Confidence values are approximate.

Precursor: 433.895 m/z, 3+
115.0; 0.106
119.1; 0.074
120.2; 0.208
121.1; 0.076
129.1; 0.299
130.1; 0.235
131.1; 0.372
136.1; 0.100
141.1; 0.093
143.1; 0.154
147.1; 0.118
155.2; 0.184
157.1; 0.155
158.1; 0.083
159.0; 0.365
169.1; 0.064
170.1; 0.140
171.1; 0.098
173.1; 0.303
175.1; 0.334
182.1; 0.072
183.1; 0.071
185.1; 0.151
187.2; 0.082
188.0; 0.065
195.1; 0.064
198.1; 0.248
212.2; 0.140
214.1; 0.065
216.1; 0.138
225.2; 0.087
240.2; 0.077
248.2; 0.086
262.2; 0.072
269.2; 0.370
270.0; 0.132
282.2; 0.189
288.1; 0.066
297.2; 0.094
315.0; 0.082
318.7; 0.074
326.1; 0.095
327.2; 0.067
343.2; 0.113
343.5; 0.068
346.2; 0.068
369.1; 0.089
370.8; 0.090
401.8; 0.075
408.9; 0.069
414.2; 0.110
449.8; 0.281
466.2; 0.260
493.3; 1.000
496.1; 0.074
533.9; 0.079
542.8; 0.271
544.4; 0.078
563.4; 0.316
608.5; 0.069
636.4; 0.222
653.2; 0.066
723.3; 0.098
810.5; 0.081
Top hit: GGTVSASSPGRPAR [confident]
Calculated mass: 1298.6691 Da
Matched intensity: 39%
Protein match: PPM-type phosphatase domain-containing protein (AB1Y20_015142, A0AB34JXN6)
Residues: 263-276
Observed mass: 1298.663 Da
Assigned peaks:
115.0: b2
157.1: y1-H2O
175.1: y1
198.1: b3-H2O
216.1: b3
297.2: b4-H2O
315.0: b4
326.1: y3-NH3
343.2: y3
370.8: y7 2+
414.2: y8 2+
449.8: y9 2+
493.3: y10 2+
533.9: y11-H2O 2+
542.8: y11 2+
563.4: b13 2+
636.4: y6-NH3
653.2: y6

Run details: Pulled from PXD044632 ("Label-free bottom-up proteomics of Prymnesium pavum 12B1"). Biological source: Prymnesium parvum. Proteins were cut into peptides with trypsin. Spectra were acquired by HCD fragmentation; the instrument was Orbitrap Fusion. Expect fragment mass errors of up to 0.5 m/z.